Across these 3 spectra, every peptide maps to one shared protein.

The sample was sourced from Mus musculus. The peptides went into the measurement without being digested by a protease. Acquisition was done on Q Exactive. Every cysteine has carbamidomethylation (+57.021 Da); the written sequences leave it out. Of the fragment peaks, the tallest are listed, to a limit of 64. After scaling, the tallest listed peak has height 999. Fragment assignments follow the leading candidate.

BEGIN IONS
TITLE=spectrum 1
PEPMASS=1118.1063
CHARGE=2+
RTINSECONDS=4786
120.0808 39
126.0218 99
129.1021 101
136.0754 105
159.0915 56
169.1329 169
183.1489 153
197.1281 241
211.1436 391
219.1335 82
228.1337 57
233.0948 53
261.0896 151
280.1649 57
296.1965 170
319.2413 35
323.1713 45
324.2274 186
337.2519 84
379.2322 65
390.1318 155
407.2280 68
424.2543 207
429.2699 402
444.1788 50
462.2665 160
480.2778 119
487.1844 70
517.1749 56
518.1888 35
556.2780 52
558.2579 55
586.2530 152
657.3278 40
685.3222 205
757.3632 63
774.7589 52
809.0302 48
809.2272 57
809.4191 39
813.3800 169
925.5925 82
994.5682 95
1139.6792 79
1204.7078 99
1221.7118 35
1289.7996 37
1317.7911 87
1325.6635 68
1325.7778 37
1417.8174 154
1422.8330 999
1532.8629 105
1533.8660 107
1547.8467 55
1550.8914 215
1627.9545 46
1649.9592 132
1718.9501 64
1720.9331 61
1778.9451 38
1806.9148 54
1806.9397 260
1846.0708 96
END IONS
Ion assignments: 1422.8330 [y14]; 429.2699 [y4]; 211.1436 [int LP]; 1806.9397 [b17]; 197.1281 [int PV]; 1550.8914 [y15]; 424.2543 [int PVVQ]; 685.3222 [b6]; 324.2274 [int LPL]; 296.1965 [int PVV]; 813.3800 [b7]; 169.1329 [int PV-28]; 390.1318 [b3]; 183.1489 [int LP-28]; 586.2530 [b5]; 261.0896 [b2]; 1649.9592 [y16]; 1533.8660 [y15-17]; 1532.8629 [y15-18]; 1846.0708 [y18]; 219.1335 [y2]; 1139.6792 [y11]; 487.1844 [b4]; 228.1337 [int VQ]; 558.2579 [a5]; 233.0948 [a2]; 657.3278 [a6]; 1778.9451 [a17]; 1325.7778 [y13]; 1221.7118 [y12-17]
First choice: MEEPVVQPSVVDRVAGLPLIS (confidence 99%)

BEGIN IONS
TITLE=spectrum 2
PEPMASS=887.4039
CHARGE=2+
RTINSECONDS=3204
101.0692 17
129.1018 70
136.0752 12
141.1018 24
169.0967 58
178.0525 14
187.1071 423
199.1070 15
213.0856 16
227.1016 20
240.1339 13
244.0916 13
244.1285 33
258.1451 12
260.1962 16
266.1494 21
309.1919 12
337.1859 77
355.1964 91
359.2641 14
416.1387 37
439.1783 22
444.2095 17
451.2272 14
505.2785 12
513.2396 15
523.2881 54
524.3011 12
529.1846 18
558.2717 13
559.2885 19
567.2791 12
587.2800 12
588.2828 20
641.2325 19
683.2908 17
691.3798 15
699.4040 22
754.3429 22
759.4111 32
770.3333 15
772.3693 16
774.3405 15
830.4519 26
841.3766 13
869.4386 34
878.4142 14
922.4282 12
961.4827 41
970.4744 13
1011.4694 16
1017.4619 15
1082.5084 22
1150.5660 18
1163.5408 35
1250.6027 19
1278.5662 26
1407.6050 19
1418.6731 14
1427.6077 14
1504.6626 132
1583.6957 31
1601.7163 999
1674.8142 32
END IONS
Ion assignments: 1601.7163 [y14]; 1504.6626 [y13]; 961.4827 [y8]; 1163.5408 [y10]; 759.4111 [y6]; 1583.6957 [y14-18]; 830.4519 [y7]; 1278.5662 [y11]; 439.1783 [int PPED]; 227.1016 [int PE]; 559.2885 [y4]; 1407.6050 [y12]; 101.0692 [immonium Q]; 199.1070 [int TP]
First choice: ATPPEDSDMASLQQQR (confidence 99%)

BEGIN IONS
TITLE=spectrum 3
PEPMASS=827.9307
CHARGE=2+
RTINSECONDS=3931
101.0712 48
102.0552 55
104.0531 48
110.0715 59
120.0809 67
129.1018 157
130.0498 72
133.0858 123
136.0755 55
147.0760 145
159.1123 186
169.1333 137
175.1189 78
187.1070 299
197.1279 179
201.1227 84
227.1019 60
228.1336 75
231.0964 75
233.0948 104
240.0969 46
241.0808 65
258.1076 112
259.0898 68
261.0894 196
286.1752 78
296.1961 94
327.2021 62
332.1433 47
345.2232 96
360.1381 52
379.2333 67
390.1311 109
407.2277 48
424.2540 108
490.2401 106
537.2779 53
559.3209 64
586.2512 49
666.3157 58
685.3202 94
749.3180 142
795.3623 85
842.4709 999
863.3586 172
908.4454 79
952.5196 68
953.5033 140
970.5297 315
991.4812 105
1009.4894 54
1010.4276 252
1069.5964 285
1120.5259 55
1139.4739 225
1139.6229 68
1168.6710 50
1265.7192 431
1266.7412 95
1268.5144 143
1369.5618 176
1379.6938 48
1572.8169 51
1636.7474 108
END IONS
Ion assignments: 842.4709 [y8]; 1265.7192 [y12]; 970.5297 [y9]; 1069.5964 [y10]; 261.0894 [b2]; 953.5033 [y9-17]; 390.1311 [b3]; 424.2540 [int PVVQ]; 233.0948 [a2]; 345.2232 [y3]; 296.1961 [int PVV]; 685.3202 [b6]; 795.3623 [b7-18]; 286.1752 [int SVV]; 952.5196 [y9-18]; 559.3209 [y5]; 327.2021 [int VVQ]; 102.0552 [immonium E]; 1168.6710 [y11]; 586.2512 [b5]; 104.0531 [immonium M]; 101.0712 [immonium Q]
First choice: MEEPVVQPSVVDRVA (confidence 99%)

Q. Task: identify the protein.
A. Perilipin-3 (Plin3, Q9DBG5).

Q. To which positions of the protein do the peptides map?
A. MEEPVVQPSVVDRVA (16-30), MEEPVVQPSVVDRVAGLPLIS (16-36), ATPPEDSDMASLQQQR (219-234).

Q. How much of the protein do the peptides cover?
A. Coverage by residue: 37 of 437 (8%).